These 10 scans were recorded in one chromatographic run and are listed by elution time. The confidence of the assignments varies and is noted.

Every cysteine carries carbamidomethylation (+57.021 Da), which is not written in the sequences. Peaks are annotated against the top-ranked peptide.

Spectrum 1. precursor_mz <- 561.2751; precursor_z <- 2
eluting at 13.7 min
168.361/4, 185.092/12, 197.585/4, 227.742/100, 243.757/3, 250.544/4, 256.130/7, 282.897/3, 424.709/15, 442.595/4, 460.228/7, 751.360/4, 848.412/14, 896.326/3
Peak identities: 751.360 y9 | 848.412 y10 +P | 424.709 y10(2+) | 460.228 y11(2+) +A | 185.092 b2-H2O | 256.130 b3-H2O
Peptide candidates:
1) TTAPGGSASSGTK: probable
Share of listed intensity explained: 32% | Cleavages seen: 3 of 12 | Measured neutral mass: 1120.536 Da | Order not shown by the fragments: G5-K13

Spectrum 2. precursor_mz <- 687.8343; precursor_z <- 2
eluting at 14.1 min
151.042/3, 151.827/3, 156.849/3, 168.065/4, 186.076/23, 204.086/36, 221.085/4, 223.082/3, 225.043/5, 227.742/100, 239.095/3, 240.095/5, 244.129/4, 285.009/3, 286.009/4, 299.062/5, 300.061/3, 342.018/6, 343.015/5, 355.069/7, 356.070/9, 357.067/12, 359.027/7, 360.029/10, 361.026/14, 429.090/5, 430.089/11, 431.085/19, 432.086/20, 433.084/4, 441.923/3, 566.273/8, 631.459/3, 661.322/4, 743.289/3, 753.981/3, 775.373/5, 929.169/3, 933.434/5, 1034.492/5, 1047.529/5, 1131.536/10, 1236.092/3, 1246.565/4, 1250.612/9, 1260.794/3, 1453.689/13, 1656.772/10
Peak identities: 661.322 y7 | 775.373 y8 +N | 933.434 y10 +SA | 1034.492 y11 +T | 1131.536 y12 +P | 566.273 y12(2+) | 1246.565 y13 +D | 244.129 b2 +KD
Peptide candidates:
1) KDPTSANSTGPSGR: probable
Share of listed intensity explained: 11% | Cleavages seen: 6 of 13 | Measured neutral mass: 1373.654 Da | Order not shown by the fragments: S5-A6, S8-R14

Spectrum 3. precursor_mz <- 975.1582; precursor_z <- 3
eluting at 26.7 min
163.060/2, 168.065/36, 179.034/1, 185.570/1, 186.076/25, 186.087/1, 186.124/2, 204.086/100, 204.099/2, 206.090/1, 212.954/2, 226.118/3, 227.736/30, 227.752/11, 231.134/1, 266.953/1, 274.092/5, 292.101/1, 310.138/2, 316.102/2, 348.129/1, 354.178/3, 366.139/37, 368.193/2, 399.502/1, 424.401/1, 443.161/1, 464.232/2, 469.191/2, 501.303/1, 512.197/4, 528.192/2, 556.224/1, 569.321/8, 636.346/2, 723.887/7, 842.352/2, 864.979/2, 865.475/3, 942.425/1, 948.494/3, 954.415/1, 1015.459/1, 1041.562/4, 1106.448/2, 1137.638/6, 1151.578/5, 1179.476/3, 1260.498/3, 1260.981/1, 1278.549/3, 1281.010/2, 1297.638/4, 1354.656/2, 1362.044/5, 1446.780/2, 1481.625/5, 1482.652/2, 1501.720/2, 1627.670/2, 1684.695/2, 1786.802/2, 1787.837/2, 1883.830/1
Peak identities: 501.303 y5 | 1137.638 y11 | 569.321 y11(2+) | 1446.780 y14 +PPD | 723.887 y14(2+) | 864.979 y17(2+) +PGK | 1041.562 y20(2+) +PQQ | 469.191 b4 | 556.224 b5 +S | 842.352 b8 +SQA | 1786.802 b17 | 865.475 y17(2+) M+1
Peptide candidates:
1) [Gln->pyro-Glu]-QELDSSQAPQQPGKPPDPGRPTQPGLSK: probable
Share of listed intensity explained: 10% | Cleavages seen: 7 of 27 | Measured neutral mass: 2922.453 Da | Order not shown by the fragments: Q1-D4, S6-A8, P9-Q11, P12-K14, P15-D17, P18-Q23, P24-K28

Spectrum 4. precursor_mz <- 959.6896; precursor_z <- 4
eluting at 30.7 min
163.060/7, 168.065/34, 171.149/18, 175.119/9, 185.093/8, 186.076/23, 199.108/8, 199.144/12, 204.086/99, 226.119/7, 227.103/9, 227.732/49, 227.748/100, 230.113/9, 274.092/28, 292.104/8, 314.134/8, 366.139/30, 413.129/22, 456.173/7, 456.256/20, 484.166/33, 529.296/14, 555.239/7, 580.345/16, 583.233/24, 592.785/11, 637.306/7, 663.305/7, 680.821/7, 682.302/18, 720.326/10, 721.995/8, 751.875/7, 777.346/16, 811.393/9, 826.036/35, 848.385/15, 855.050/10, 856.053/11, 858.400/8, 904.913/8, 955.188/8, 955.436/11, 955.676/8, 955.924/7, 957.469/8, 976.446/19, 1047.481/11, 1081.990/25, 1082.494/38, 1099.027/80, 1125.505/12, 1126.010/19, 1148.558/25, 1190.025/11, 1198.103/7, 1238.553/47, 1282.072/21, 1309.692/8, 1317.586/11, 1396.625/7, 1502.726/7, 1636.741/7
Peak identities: 175.119 y1 +R | 456.256 y4 +PPS | 811.393 y7 +PEE | 904.913 y16(2+) | 1081.990 y19(2+) +PQE | 1125.505 y20(2+) +S | 1190.025 y21(2+) +E | 1238.553 y22(2+) +P | 826.036 y22(3+) | 1282.072 y23(2+) +S | 855.050 y23(3+) | 1317.586 y24(2+) +A | 1396.625 y26(2+) +SA | 199.144 b2 +VV | 858.400 b7 | 957.469 b8 +V | 171.149 a2 | 955.188 prec-H2O(4+) | 955.436 prec-NH3(4+) | 230.113 int(SAA) | 314.134 int(SPE) | 1082.494 y19(2+) M+1 | 1126.010 y20(2+) M+1
Peptide candidates:
1) VVETQWDVSSAASPESPQECARPEEPASPEEPPSR: probable
Share of listed intensity explained: 31% | Cleavages seen: 14 of 34 | Measured neutral mass: 3834.729 Da | Order not shown by the fragments: E3-D7, S10-A11, P17-E19, C20-S28, P29-E31, P32-S34

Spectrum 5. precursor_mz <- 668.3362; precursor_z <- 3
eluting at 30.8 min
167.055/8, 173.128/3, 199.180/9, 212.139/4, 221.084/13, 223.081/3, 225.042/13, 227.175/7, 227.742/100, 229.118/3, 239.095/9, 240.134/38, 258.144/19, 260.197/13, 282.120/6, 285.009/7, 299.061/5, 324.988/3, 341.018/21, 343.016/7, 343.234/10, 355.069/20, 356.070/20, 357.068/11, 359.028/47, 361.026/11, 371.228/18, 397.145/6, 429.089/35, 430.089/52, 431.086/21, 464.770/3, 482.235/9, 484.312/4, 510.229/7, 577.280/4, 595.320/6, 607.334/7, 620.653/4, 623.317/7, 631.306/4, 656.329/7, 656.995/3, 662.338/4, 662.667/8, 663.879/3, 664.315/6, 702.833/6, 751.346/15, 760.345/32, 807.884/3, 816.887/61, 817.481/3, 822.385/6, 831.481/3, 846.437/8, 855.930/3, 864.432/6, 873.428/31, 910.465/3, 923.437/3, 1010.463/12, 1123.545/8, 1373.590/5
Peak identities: 260.197 y2 +LK | 577.280 y5 +SDD | 664.315 y6 +S | 751.346 y7 +S | 822.385 y8 +A | 923.437 y9 +T | 1010.463 y10 +S | 1123.545 y11 +L | 702.833 y14(2+) +SGH | 760.345 y15(2+) +D | 816.887 y16(2+) +L | 873.428 y17(2+) +I | 258.144 b3 +GSI | 371.228 b4 +I | 484.312 b5 +L | 807.884 y16-H2O(2+) | 864.432 y17-H2O(2+) | 240.134 b3-H2O | 343.234 a4 | 662.338 prec-H2O(3+) | 282.120 int(SGH) | 397.145 int(DSGH) | 662.667 prec-H2O(3+) M+1
Peptide candidates:
1) GSIILDSGHLSTASSSDDLK: confident
Share of listed intensity explained: 38% | Cleavages seen: 12 of 19 | Measured neutral mass: 2001.987 Da | Order not shown by the fragments: G1-I3, S7-H9, S16-D18, L19-K20

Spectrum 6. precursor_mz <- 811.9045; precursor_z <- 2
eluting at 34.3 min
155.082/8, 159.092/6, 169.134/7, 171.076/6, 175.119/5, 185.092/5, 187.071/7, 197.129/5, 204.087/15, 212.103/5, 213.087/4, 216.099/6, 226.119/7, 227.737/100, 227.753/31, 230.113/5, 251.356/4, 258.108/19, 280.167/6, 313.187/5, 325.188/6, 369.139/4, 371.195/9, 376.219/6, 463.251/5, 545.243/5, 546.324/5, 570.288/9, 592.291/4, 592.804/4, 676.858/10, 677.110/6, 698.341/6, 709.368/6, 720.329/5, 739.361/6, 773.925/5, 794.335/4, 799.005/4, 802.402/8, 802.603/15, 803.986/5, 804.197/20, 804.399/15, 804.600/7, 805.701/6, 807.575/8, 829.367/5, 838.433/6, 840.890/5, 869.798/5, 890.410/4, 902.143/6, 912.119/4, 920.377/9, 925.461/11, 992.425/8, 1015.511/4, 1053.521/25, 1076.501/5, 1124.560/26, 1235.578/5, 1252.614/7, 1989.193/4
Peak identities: 376.219 y4 | 463.251 y5 +S | 592.291 y6 +E | 739.361 y7 +F | 838.433 y8 +V | 925.461 y9 +S | 1053.521 y11 +GA | 1124.560 y12 +A | 1252.614 y13 +Q | 187.071 b2 +AD | 258.108 b3 +A | 371.195 b4 +L | 570.288 b6 +QA | 698.341 b8 +GA | 230.113 a3 | 216.099 int(GAS) | 313.187 int(ALQ)
Peptide candidates:
1) ADALQAGASVFESSAAK: confident
Share of listed intensity explained: 27% | Cleavages seen: 11 of 16 | Measured neutral mass: 1621.794 Da | Order not shown by the fragments: A1-D2, G7-A8, S14-K17

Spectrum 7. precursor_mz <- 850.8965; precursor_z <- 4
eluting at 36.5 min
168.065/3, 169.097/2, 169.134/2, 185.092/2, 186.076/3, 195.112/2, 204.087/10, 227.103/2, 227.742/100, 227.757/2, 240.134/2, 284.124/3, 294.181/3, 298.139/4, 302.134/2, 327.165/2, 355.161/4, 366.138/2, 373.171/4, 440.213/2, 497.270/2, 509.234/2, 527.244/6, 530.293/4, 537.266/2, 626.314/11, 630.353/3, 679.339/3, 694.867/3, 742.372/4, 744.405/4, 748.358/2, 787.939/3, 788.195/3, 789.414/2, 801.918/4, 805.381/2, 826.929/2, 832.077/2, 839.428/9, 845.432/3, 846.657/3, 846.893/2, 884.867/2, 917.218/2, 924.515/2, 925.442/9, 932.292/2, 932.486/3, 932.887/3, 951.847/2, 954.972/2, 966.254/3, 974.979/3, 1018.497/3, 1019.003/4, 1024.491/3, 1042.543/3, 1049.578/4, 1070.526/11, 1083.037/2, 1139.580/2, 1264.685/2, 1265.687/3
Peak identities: 530.293 y9(2+) | 630.353 y11(2+) +TV | 694.867 y12(2+) +E | 744.405 y13(2+) +V | 801.918 y14(2+) +D | 845.432 y15(2+) +S | 925.442 y16(2+) +C | 974.979 y17(2+) +V | 1018.497 y18(2+) +S | 679.339 y18(3+) | 1042.543 y9-NH3 | 1019.003 y18(2+) M+1
Peptide candidates:
1) GSDASDFDISEIQSVCSDVETVPQTHRPAPR: probable
Share of listed intensity explained: 15% | Cleavages seen: 9 of 30 | Measured neutral mass: 3399.557 Da | Order not shown by the fragments: G1-Q13, T21-V22, P23-R31

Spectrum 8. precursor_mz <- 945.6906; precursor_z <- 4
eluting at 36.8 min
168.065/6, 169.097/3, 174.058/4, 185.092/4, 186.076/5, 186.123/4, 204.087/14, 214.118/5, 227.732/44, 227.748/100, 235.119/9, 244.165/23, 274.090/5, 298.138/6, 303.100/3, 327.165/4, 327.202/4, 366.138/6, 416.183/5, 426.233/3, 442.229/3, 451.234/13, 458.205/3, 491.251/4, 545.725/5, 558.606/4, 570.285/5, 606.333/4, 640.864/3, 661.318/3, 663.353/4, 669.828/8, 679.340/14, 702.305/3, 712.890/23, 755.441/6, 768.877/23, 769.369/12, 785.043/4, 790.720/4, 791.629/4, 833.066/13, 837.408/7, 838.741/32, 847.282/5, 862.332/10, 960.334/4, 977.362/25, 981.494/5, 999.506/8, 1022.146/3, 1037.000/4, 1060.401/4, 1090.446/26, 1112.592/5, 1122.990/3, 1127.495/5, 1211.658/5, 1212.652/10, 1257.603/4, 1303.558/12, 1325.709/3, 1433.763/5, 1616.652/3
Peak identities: 451.234 y9(2+) | 669.828 y14(2+) | 768.877 y16(2+) +PT | 837.408 y17(2+) +H | 558.606 y17(3+) | 174.058 b1 +[Acetyl]-M | 303.100 b2 +E | 416.183 b3 +L | 1616.652 b14 | 442.229 y9-H2O(2+) | 661.318 y14-NH3(2+)
Peptide candidates:
1) [Acetyl]-MELSDVHCLSGSEELYTIHPTPPAGDGGSGSRPQR: probable
Share of listed intensity explained: 12% | Cleavages seen: 8 of 34 | Measured neutral mass: 3778.733 Da | Order not shown by the fragments: S4-E14, L15-I18, P20-T21, P22-D26, G27-R35

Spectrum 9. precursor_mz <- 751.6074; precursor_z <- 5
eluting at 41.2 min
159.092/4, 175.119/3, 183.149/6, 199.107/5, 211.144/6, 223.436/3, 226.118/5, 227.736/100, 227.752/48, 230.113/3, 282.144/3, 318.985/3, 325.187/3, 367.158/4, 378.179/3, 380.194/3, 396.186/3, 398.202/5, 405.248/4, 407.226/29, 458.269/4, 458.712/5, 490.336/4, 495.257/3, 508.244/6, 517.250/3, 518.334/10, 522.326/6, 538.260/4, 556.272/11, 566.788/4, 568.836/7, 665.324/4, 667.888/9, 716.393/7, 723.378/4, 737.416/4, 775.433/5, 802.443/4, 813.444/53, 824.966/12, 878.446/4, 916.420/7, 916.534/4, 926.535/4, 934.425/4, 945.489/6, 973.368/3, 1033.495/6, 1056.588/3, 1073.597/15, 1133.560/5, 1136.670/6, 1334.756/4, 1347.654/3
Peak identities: 716.393 y8 | 813.444 y9 +P | 407.226 y9(2+) | 926.535 y10 +L | 1136.670 y12 +PL | 568.836 y12(2+) | 1334.756 y14 +PT | 667.888 y14(2+) | 775.433 y17(2+) +GSA | 824.966 y18(2+) +V | 556.272 b6 | 1073.597 b11 | 538.260 b6-H2O | 282.144 int(PPS) | 367.158 int(PGPD) | 396.186 int(PPSN) | 398.202 int(PATQ) | 405.248 int(PPPL) | 495.257 int(PATQP) | 518.334 int(PPPLL) | 522.326 int(PTPLL)
Peptide candidates:
1) ASPATQPPPLLPPSNPGPDATVVGSAPTPLLPPSATAAAK: possible
Measured neutral mass: 3753.001 Da

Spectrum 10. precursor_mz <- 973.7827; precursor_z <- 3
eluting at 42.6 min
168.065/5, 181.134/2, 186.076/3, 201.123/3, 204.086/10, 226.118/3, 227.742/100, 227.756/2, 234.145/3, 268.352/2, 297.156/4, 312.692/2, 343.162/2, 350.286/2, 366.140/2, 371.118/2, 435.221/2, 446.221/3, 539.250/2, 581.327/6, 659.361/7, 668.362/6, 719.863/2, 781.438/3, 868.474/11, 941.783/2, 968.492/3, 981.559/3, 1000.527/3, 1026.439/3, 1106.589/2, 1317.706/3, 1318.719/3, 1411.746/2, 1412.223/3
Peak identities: 234.145 y2 +SK | 581.327 y5 +SFL | 668.362 y6 +S | 781.438 y7 +I | 868.474 y8 +S | 981.559 y9 +L | 371.118 b4-NH3
Peptide candidates:
1) GNDTDSGTGSTVENSSSDLNLSISSFLSK: possible
Measured neutral mass: 2918.326 Da

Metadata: The digestion used trypsin. The experiment used HCD for fragmentation.